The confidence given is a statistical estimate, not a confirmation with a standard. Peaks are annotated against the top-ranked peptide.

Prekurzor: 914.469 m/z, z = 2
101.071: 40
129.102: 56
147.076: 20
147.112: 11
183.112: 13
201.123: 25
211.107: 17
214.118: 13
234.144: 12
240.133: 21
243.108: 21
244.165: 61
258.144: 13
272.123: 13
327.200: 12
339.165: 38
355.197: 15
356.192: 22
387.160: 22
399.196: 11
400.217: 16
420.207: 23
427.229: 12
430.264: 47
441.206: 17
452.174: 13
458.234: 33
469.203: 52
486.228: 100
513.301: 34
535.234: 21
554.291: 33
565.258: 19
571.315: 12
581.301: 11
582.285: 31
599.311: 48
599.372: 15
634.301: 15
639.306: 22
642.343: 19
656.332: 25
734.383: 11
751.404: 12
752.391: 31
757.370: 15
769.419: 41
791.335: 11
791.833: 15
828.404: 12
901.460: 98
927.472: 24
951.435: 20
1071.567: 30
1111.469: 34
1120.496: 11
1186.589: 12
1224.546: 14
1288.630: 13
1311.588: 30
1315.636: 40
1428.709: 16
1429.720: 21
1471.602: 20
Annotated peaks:
901.460 y9
129.102 y1-H2O
1315.636 y13
513.301 b5
1071.567 y11
927.472 b9
420.207 y4
535.234 y5
1429.720 y14 13C
642.343 b6
400.217 b4
1428.709 y14
634.301 y6
757.370 b7
272.123 b3
828.404 b8
234.144 y2
1186.589 y12
147.112 y1
Rank 1: AAEKIEDAVPAVVDGESK
P(correct): 99%
Modifications: none
Chemical formula: C78H130N20O30
Calculated mass: 1826.9262 Da
Bonds covered: 12 of 17
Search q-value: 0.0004
Source protein: Failed axon connections homolog (LOC116292858, A0A6P8HM51)
Observed mass: 1826.923 Da
Peptide ends: one end was not made by the enzyme
Stretches of unproven order: A1-E3, P10-V12, G15-E16

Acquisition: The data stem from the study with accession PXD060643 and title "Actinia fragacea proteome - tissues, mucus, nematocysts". Species of origin: Actinia fragacea. Sample conditions: material: nematocysts; extract: SDT buffer protein extract, trypsin digest. The protease used was trypsin. Instrument = Q Exactive HF.